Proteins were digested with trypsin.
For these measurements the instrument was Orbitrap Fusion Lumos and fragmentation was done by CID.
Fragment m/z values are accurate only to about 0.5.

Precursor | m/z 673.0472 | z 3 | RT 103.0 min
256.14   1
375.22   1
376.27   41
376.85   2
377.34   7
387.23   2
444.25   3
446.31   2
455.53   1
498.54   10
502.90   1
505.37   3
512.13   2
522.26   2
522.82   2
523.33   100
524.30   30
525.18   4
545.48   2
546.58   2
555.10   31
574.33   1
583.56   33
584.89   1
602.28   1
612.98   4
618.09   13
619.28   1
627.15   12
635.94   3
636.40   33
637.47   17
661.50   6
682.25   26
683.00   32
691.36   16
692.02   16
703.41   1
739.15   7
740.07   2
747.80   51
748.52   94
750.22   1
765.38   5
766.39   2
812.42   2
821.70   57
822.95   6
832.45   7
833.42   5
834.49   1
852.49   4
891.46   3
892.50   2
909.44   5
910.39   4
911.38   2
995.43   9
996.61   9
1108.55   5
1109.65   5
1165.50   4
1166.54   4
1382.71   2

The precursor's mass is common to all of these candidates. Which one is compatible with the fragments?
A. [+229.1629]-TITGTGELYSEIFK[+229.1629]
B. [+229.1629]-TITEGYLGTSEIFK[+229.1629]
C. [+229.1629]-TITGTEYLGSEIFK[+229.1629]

Candidate C. Count of matched b and y ions: 10 for A, 9 for B and 16 for C.

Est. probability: 0.99
Matched peaks: y1 (376.27), b2 (444.25), b7++ (498.54), y2-H2O (505.37), y2 (523.33), y2 13C (524.30), b8++ (555.10), b9++ (583.56), b10-H2O++ (618.09), b10++ (627.15), y3 (636.40), y3 13C (637.47), b11-H2O++ (682.25), b11++ (691.36), b5 (703.41), b12++ (747.80), y4 (765.38), y4 13C (766.39), b13-H2O++ (812.42), b13++ (821.70), b6 (832.45), b6 13C (833.42), y5 (852.49), y6-H2O (891.46), y6-H2O 13C (892.50), y6 (909.44), b7 (995.43), b8 (1108.55), b9 (1165.50)